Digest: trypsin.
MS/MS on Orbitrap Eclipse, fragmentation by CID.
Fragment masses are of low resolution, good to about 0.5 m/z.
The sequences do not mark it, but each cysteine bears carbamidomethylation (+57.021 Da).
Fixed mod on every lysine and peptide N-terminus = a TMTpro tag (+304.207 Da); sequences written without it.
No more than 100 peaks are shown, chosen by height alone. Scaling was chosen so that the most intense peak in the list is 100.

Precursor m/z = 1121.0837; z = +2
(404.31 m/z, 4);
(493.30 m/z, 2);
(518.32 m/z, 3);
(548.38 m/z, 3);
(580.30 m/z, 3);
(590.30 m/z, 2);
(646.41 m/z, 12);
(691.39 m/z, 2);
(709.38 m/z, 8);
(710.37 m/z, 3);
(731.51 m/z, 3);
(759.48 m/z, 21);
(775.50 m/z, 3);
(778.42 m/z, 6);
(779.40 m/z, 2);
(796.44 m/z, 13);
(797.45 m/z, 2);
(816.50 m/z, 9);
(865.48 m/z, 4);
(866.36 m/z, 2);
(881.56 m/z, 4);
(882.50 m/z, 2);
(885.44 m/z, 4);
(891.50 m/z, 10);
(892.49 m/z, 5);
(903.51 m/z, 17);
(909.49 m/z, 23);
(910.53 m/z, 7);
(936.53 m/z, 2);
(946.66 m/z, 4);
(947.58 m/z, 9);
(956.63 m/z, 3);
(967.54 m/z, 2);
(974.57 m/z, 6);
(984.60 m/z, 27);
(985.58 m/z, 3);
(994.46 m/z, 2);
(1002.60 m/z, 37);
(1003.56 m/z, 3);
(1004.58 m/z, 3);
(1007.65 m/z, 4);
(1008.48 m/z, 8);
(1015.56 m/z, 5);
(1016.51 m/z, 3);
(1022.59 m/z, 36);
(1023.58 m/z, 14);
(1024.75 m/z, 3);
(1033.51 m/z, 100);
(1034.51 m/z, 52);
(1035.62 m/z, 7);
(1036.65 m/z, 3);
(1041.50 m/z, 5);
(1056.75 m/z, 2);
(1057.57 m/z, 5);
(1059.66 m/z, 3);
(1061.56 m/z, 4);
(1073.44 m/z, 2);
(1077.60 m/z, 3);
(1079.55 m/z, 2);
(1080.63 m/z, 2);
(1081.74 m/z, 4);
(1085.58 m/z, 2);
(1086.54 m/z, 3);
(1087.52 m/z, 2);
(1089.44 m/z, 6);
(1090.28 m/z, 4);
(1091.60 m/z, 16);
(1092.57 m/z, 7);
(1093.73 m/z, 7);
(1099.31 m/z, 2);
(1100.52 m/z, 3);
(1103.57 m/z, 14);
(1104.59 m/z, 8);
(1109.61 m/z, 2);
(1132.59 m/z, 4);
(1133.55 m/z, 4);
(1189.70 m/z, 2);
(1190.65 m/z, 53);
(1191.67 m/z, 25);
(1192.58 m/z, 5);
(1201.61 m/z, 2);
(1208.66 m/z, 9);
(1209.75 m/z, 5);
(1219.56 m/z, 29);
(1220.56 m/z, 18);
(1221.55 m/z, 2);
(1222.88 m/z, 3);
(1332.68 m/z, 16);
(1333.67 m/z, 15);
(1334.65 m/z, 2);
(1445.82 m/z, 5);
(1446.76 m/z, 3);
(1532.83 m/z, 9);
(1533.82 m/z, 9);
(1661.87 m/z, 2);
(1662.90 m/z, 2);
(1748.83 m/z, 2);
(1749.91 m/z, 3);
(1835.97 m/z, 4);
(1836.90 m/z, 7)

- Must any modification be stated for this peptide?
  No reportable modification.

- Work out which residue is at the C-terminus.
  Arginine, written R.

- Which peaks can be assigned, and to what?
  493.30 is b2, 580.30 is b3, 590.30 is y6, 709.38 is b4, 710.37 is b4 iso1, 796.44 is b5, 797.45 is b5 iso1, 865.48 is y9, 866.36 is y9 iso1, 881.56 is a6, 891.50 is b6-H2O, 909.49 is b6, 910.53 is b6 iso1, 936.53 is y10, 1004.58 is b7-H2O, 1015.56 is y11-H2O, 1022.59 is b7, 1023.58 is b7 iso1, 1033.51 is y11, 1034.51 is y11 iso1, 1091.60 is b8-H2O, 1109.61 is b8, 1132.59 is y12, 1133.55 is y12 iso1, 1190.65 is b9-H2O, 1191.67 is b9-H2O iso1, 1201.61 is y13-H2O, 1208.66 is b9, 1209.75 is b9 iso1, 1219.56 is y13, 1220.56 is y13 iso1, 1332.68 is y14, 1333.67 is y14 iso1, 1532.83 is y16, 1533.82 is b13-NH3, 1661.87 is y17, 1662.90 is y17 iso1, 1748.83 is y18, 1835.97 is y19

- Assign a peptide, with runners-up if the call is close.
  TSSESIISVPASSTSGSPSR (0.99)

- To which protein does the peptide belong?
  Actin-binding LIM protein 2 (ABLIM2, Q6H8Q1), residues 278 to 297.

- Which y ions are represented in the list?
  y6, y9, y10, y11, y12, y13, y14, y16, y17, y18 and y19.